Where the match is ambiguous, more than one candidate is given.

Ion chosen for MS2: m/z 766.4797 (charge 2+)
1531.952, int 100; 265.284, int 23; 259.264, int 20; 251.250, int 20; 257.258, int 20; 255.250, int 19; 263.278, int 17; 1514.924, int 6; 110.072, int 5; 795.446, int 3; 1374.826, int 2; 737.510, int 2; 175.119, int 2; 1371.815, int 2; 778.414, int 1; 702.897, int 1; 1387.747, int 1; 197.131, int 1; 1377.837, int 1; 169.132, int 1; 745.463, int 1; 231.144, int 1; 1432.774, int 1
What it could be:
#1 [TMTpro]-K[TMTpro]PVTVHSR (high)
Precursor error: -2.8 ppm
Intensity explained: 45%
Cleavages seen: 2 of 7
Order not shown by the fragments: P2-S7
Annotation:
175.119  y1
795.446  y7
737.510  b1
778.414  y7-17
1531.952  precursor
110.072  immonium H

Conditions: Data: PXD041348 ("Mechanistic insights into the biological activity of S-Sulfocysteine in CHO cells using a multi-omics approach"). Species of origin: Cricetulus griseus. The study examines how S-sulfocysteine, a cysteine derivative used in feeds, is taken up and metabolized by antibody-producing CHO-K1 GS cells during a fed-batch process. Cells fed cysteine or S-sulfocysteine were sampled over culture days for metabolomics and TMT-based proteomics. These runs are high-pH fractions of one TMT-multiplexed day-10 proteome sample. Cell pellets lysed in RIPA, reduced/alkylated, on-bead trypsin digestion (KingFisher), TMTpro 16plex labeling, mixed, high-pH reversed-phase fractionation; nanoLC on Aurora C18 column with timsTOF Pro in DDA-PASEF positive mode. Recorded for this sample: run type: fraction series; strain: CHO-K1 GS; material: cells; extract: tryptic peptides, high pH reversed-phase fraction; fraction: fraction 4. Digested with trypsin. Which instrument? timsTOF Pro.